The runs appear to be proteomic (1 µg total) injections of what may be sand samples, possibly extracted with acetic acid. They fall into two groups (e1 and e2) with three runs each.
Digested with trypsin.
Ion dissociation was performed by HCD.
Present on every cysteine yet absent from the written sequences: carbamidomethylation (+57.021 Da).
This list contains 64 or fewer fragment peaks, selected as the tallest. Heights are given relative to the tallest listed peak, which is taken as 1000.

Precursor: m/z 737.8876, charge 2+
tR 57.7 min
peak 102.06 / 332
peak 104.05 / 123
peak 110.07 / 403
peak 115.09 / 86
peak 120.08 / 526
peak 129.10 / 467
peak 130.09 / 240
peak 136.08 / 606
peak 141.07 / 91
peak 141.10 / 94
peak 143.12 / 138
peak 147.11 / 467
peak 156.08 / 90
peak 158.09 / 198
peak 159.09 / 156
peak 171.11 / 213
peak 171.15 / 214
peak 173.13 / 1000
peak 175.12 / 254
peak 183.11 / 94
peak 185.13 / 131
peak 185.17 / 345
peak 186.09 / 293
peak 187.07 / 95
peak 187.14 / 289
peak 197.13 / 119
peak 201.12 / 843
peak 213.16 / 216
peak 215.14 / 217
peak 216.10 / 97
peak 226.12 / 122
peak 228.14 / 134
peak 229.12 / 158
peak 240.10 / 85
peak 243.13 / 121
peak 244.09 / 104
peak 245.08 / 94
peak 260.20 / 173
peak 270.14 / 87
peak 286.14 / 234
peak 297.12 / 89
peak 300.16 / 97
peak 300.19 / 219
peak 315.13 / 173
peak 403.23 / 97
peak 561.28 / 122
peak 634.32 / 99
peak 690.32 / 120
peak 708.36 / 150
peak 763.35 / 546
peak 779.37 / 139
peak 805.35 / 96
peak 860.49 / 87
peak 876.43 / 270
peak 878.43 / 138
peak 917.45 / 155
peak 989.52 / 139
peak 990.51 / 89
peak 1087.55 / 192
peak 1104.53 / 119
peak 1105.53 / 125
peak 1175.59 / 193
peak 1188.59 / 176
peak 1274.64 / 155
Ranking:
#1 TVVADLLGSDEDLK [0.99]
PTMs: none; Calculated monoisotopic mass: 1473.7563 Da; Precursor mass error: +3.0 ppm; Bonds covered: 8 of 13; Neutral mass: 1473.761 Da; Residues the ladder does not order: T1-V2, G8-D12
Fragment assignments: {"y1": 147.11, "y2": 260.20, "y7": 763.35, "y8": 876.43, "y9": 989.52, "y10": 1104.53, "y11": 1175.59, "y12": 1274.64, "b2": 201.12, "b3": 300.19, "y1-H2O": 129.10, "y1-NH3": 130.09, "b2-H2O": 183.11, "a2": 173.13, "internal-VAD": 286.14, "E immonium": 102.06, "y10 isotope": 1105.53}